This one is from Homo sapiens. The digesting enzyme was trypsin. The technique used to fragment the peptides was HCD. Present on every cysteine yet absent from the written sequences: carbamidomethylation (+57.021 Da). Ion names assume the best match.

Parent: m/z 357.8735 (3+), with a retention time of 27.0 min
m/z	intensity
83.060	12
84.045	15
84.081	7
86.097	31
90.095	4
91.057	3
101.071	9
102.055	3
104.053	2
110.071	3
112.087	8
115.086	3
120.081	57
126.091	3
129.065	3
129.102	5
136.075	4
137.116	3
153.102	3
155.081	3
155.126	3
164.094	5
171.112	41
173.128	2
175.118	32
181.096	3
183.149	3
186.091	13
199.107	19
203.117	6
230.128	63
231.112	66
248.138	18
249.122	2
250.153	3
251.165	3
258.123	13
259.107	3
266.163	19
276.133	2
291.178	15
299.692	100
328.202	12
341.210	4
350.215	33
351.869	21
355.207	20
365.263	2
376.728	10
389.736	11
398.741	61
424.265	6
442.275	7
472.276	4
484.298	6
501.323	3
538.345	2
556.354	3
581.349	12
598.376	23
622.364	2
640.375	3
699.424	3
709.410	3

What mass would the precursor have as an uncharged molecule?
The m/z less the proton mass (1.00728), all multiplied by 3, is 1070.599 Da.

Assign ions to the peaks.
175.12 = y1, 501.32 = y4, 251.17 = y4^2, 598.38 = y5, 299.69 = y5^2, 699.42 = y6, 350.22 = y6^2, 398.74 = y7^2, 266.16 = y7^3, 472.28 = y8^2, 276.13 = b2, 484.30 = y4-NH3, 581.35 = y5-NH3, 291.18 = y5-NH3^2, 341.21 = y6-H2O^2, 389.74 = y7-H2O^2, 258.12 = b2-H2O, 259.11 = b2-NH3, 101.07 = a1, 248.14 = a2, 351.87 = p-H2O^3, 155.08 = int PG, 171.11 = int GI, 181.10 = int PT-H2O, 199.11 = int PT, 424.27 = int PGIR, 622.36 = int PTPGIR, 84.05 = imm Q-NH3, 86.10 = imm L/I, 112.09 = imm R-NH3, 120.08 = imm F

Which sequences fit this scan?
QFPTPGIRR
Posterior probability: 99%